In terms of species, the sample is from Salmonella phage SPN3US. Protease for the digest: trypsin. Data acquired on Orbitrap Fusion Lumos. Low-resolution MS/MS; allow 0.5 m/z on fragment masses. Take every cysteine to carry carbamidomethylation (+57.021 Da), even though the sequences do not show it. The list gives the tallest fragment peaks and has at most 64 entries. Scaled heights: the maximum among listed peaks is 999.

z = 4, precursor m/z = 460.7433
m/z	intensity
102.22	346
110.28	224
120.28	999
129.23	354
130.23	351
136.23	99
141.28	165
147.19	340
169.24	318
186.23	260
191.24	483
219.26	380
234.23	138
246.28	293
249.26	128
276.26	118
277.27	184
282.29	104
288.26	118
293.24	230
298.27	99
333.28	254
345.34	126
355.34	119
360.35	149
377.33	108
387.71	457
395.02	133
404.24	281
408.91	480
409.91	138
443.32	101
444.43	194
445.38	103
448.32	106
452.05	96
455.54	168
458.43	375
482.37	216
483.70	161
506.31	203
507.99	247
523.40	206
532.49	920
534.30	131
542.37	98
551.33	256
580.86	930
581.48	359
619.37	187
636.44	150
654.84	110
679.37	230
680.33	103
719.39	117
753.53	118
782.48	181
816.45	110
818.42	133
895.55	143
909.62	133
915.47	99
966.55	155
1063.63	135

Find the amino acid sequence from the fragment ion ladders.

The uncharged mass of the precursor at m/z 460.7433 (4+) is 1838.944 Da.

y ladder as read from the C-terminus, with water plus a proton (19.018) as the base:
y1 147.19: +128.17 = K/Q
y2 246.28: +99.09 = V
y3 345.34: +99.06 = V
y4 482.37: +137.03 = H
y5 619.37: +137.00 = H
y6 782.48: +163.11 = Y
y7 895.55: +113.07 = L/I
y8 966.55: +71.00 = A
y9 1063.63: +97.08 = P
From the last y ion to the whole peptide (MH+): 776.32 = a gap, left open

Reading the b ions from the N-terminus, with a proton (1.007) as the start:
b2 219.26: +218.25 = a gap consistent with A + F, or A + M(+15.99), or M + S
b3 276.26: +57.00 = G
b4 404.24: +127.98 = K/Q
b5 551.33: +147.09 = F

From b 551.33, y 1063.63 and the neutral mass: 226.00 = a gap consistent with E + P, or L/I + L/I

These steps get as far as <218.25>G(K/Q)F<226.00>PALYHHVV(K/Q), leaving the gaps open. I and L are not distinguished.

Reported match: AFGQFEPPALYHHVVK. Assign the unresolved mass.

The gap of 218.25 is AF, calculated 218.106.
The gap of 226.00 is EP, calculated 226.095.
Total: 1838.947 Da calculated, 1838.944 Da from the precursor.

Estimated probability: 0.99
Ions assigned: 147.19 y1, 246.28 y2, 345.34 y3, 482.37 y4, 619.37 y5, 782.48 y6, 895.55 y7, 448.32 y7^2, 966.55 y8, 483.70 y8^2, 1063.63 y9, 532.49 y9^2, 580.86 y10^2, 387.71 y10^3, 219.26 b2, 276.26 b3, 404.24 b4, 551.33 b5, 129.23 y1-H2O, 534.30 b5-NH3, 191.24 a2, 120.28 Imm-F, 136.23 Imm-Y